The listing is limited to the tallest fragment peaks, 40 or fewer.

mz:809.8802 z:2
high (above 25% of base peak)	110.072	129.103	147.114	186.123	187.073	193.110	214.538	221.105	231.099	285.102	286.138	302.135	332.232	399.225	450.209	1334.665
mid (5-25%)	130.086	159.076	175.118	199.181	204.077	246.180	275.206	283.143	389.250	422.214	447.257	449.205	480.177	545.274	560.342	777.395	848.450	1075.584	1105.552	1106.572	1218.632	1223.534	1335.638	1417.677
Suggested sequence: HM(ox)GSDWSIEIDGKK [high]
PTMs: oxidation on M2
Elemental formula: C69H107N19O24S
Monoisotopic mass: 1617.7457 Da
Precursor error: +0.1 ppm
Bond coverage: 7 of 13
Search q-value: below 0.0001
From protein: Chaperone protein DnaK (dnaK, P9WMJ9)
Location: 72-85
Organism: Mycobacterium tuberculosis
Observed mass: 1617.746 Da
Matched peaks: 110.072 H immonium | 129.103 y1-H2O+ | 130.086 y1-NH3+ | 147.114 y1+ | 221.105 b2-CH4SO+ | 275.206 y2+ | 285.102 b2+ | 332.232 y3+ | 447.257 y4+ | 560.342 y5+ | 1075.584 y9+ | 1223.534 b11-CH4SO+ | 1334.665 y12+
Looks chimeric with: DAVLLEQASVSDNKK (2+, m/z 808.93): 187.073 b2+ | 389.250 y3+ | 399.225 b4+ | 848.450 y8+ | 1105.552 y10+ | 1218.632 y11+

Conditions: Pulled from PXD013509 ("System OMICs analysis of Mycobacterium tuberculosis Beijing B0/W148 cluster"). The sample comes from Mycobacterium tuberculosis. Conditions of this sample: material: cells; medium: Middlebrook 7H9 with OADC; extract: whole-cell lysate, in-gel trypsin digest. The sample was digested using trypsin. For these measurements the instrument was Q Exactive.